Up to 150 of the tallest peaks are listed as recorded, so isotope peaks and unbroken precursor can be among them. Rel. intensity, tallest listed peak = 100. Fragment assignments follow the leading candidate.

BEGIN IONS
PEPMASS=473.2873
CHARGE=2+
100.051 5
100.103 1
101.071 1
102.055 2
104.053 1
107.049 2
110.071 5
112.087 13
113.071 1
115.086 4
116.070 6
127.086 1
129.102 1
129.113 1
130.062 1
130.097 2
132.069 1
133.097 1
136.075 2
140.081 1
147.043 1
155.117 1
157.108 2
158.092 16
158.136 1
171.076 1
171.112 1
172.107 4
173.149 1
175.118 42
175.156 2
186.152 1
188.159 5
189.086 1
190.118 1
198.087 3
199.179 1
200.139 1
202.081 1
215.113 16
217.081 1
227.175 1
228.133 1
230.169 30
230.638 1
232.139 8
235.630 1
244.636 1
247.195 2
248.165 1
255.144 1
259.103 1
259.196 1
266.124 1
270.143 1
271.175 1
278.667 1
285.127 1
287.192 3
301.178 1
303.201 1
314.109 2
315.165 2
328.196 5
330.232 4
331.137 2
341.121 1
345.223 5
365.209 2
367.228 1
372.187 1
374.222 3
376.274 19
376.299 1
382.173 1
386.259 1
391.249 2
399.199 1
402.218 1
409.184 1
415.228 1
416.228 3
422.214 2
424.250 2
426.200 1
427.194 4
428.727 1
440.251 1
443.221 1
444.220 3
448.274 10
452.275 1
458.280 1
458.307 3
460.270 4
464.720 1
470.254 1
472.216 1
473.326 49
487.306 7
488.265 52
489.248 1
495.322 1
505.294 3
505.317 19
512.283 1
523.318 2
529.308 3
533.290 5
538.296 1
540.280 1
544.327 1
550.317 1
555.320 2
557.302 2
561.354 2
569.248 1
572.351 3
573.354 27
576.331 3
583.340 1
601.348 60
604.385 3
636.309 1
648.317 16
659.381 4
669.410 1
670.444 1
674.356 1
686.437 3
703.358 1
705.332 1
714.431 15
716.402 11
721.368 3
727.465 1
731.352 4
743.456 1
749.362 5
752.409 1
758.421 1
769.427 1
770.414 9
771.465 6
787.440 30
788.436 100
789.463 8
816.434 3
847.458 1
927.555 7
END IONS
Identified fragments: y1 175.118, y2 232.139, y3 345.223, y4 458.307, y5 572.351, y6 659.381, b1 287.192, b2 374.222, b3 488.265, b4 601.348, b5 714.431, y1-18 157.108, y1-17 158.092, y2-17 215.113, y3-17 328.196, y5-17 555.320, b3-18 470.254, b4-18 583.340, a1 259.196, a3 460.270, a4 573.354, a5 686.437, internal-SNI 315.165, immonium R-17 112.087, immonium R 129.113, whole tag 230.169
Putative peptide: (tmt)-GSNIIGR
Confidence: firm, 99%
Not ruled out: -
Modifications: a TMT 6/10/11-plex tag on the N-terminus | Monoisotopic mass: 944.5606 Da | Explained intensity: 41% | Bond coverage: 6 of 6 | Protein: Kazal-like domain-containing protein (NEMVEDRAFT_v1g238351, A7RHQ6) | Precursor neutral mass: 944.560 Da | Order taken from the database: none

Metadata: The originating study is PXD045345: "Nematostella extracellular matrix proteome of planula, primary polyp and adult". The material is from Nematostella vectensis. Experimental condition: material: decellularized mesoglea (extracellular matrix). The proteins were cleaved with trypsin. Data acquired on Q Exactive.